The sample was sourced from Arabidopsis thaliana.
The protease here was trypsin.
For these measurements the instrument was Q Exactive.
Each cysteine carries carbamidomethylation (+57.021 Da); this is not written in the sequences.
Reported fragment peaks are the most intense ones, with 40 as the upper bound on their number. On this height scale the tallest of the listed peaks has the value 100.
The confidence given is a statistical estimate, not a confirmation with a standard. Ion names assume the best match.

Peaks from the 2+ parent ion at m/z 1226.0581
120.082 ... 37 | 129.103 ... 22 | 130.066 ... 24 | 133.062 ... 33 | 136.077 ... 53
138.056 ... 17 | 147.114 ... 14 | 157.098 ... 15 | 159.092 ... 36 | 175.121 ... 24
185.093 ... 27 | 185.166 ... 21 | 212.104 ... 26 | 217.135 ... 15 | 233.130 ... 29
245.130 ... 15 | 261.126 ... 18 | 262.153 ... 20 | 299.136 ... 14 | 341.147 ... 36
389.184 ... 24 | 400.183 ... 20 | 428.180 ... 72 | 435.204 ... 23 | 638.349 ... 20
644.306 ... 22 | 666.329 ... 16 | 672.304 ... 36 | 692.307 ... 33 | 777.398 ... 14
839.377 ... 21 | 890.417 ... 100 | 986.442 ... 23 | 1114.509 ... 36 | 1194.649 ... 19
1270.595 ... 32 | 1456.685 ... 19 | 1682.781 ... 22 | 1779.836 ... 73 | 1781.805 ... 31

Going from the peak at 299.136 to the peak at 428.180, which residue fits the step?
The separation is 129.044, consistent with glutamate (E) at residue mass 129.043.

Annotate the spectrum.
147.114,y1
435.204,y3
692.307,y6
839.377,y7
986.442,y8
1114.509,y10
1270.595,y12
1456.685,y13
1682.781,y15
1779.836,y16
890.417,y16²⁺
185.093,b2
299.136,b3
428.180,b4
672.304,b6
129.103,y1-H2O
157.098,a2
400.183,a4
644.306,a6
212.104,internal PN
217.135,internal PF-CO
245.130,internal PF
341.147,internal PNE
666.329,internal PPEWGV
120.082,F immonium
159.092,W immonium

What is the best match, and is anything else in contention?
SPNEPFPPEWGVGAFFGAECQK
P(correct): 0.99
Other possibilities: -

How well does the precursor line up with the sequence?
Since the calculated m/z is 1226.0573, the error works out to +0.6 ppm.

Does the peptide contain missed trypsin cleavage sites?
No site was missed.